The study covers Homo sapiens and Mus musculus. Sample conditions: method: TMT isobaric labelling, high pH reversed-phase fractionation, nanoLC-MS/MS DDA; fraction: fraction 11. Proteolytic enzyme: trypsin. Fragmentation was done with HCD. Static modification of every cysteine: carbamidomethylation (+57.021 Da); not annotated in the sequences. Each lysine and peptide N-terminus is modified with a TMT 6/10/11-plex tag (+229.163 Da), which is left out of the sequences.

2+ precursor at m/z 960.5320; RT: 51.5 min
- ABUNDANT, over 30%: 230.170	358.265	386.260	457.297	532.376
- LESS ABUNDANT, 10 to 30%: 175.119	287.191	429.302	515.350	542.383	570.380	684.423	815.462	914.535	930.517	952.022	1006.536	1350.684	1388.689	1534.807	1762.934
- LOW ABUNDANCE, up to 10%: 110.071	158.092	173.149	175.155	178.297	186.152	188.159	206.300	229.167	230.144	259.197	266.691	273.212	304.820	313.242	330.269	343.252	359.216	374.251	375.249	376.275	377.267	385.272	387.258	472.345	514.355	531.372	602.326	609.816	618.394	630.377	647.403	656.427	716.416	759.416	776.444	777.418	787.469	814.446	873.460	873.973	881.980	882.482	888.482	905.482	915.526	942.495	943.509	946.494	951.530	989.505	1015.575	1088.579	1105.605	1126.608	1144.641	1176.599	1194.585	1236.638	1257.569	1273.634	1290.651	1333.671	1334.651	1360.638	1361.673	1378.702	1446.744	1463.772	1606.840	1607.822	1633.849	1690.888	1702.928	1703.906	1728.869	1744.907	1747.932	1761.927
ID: GVAINMVTEEDKR
ID confidence: confident, 99%
Modified residues: only the fixed ones
Matched intensity: 74%
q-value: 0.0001
Stretches of unproven order: none
Peak assignments:
158.092 → y1-NH3
175.119 → y1
230.170 → cleaved tag
259.197 → a1
287.191 → b1
358.265 → a2
386.260 → b2
429.302 → a3
457.297 → b3
515.350 → y2-NH3
532.376 → y2
542.383 → a4
570.380 → b4
609.816 → y8-H2O^2
630.377 → y3-NH3
647.403 → y3
656.427 → a5
684.423 → b5
759.416 → y4-NH3
776.444 → y4
787.469 → a6
815.462 → b6
905.482 → y5
914.535 → b7
951.530 → prec-H2O^2
952.022 → prec-NH3^2
989.505 → y6-NH3
1006.536 → y6
1015.575 → b8
1088.579 → y7-NH3
1105.605 → y7
1126.608 → b9-H2O
1236.638 → y8
1333.671 → y9-NH3
1350.684 → y9
1388.689 → b11
1446.744 → y10-NH3
1463.772 → y10
1534.807 → y11